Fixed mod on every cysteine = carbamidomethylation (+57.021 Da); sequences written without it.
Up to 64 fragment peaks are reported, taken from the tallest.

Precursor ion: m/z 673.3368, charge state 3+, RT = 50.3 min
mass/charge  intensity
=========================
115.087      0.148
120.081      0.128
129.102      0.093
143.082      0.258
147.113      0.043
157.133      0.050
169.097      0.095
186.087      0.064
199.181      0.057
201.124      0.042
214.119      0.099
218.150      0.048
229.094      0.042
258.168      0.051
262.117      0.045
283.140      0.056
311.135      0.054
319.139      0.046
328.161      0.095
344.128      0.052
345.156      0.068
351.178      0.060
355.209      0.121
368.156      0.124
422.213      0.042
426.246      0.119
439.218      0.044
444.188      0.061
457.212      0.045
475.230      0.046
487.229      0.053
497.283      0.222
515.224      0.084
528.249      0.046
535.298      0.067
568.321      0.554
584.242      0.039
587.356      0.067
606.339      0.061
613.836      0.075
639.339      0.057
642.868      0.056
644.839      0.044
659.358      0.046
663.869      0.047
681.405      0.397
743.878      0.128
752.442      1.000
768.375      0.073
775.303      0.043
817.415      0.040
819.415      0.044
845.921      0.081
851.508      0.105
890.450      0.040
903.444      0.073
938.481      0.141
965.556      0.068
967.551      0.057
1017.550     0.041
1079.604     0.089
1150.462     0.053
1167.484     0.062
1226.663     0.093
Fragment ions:
a2	115.09
imm F	120.08
y1-H2O	129.10
b2	143.08
y1	147.11
y2-NH3	201.12
b3	214.12
y2	218.15
internal NN	229.09
internal FN	262.12
b4-H2O	311.14
internal NNV	328.16
internal AAAH	351.18
y3	355.21
b5-H2O	368.16
y4	426.25
internal VFNN	475.23
y5	497.28
b6-H2O	515.22
y6	568.32
y12^2	613.84
y7	681.41
y8	752.44
b8-NH3	775.30
y9	851.51
y10	965.56
y11	1079.60
b11-NH3	1150.46
b11	1167.48
y12	1226.66
Proposed peptides:
#1 AAAN(deam)GFCVFNNVAIAAAHAK | 70%
#2 AAANGFCVFN(deam)NVAIAAAHAK | 25%
Species: Homo sapiens

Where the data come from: This sample is of Homo sapiens origin. Proteins were cut into peptides with trypsin. Peptide fragmentation: HCD.